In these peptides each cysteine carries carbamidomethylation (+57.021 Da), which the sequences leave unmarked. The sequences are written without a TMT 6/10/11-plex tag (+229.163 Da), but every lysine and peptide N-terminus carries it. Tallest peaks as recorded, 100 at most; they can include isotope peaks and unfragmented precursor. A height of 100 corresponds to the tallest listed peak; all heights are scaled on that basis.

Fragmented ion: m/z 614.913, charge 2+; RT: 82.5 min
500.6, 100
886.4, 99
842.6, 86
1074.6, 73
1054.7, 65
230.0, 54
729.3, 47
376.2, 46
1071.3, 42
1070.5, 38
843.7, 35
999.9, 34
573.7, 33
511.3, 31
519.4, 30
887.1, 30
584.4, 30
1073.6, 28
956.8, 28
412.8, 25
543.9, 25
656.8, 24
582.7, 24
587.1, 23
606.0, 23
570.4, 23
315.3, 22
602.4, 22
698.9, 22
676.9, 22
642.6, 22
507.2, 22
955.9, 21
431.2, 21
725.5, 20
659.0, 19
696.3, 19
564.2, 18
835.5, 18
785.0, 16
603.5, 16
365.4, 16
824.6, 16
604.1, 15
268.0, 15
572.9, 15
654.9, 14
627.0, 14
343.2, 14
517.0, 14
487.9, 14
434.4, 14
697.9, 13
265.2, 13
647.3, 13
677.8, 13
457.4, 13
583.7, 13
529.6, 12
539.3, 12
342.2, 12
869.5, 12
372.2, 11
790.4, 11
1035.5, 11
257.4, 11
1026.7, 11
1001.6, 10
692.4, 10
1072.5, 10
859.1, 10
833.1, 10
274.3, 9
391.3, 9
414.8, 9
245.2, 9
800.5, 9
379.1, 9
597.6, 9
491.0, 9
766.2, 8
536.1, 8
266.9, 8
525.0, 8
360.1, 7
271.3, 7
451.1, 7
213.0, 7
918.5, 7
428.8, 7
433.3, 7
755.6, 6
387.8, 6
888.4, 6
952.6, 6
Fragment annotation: 274.3 (y2), 315.3 (a1), 343.2 (b1), 500.6 (y4), 606.0 (p-H2O++), 642.6 (b4), 729.3 (b5), 824.6 (b6-H2O), 842.6 (b6), 843.7 (b6 13C), 886.4 (y8), 1054.7 (b8)
Best candidate: LSLVSLLVR
Probability: 0.95
Lower-ranked matches: none found
Formula: C54[13C]4H106N13[15N]O14
Calculated monoisotopic mass: 1227.8117 Da
Explained intensity: 27%
Bonds covered: 6 of 8
From protein: RIKEN cDNA 2410002F23 gene (2410002F23Rik, Q3TE80)
Species: Mus musculus
Neutral mass: 1227.811 Da
Order not fixed by the main ion series: S2-V4

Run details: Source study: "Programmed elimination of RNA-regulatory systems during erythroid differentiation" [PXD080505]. The study's record names Homo sapiens and Mus musculus. Experimental condition: material: sorted blood reticulocytes; method: TMT multiplexed, SPS-MS3 with FAIMS; fraction: BPRP fraction 07. Protein digestion was performed with trypsin. Fragmentation: CID. Expect fragment mass errors of up to 0.5 m/z.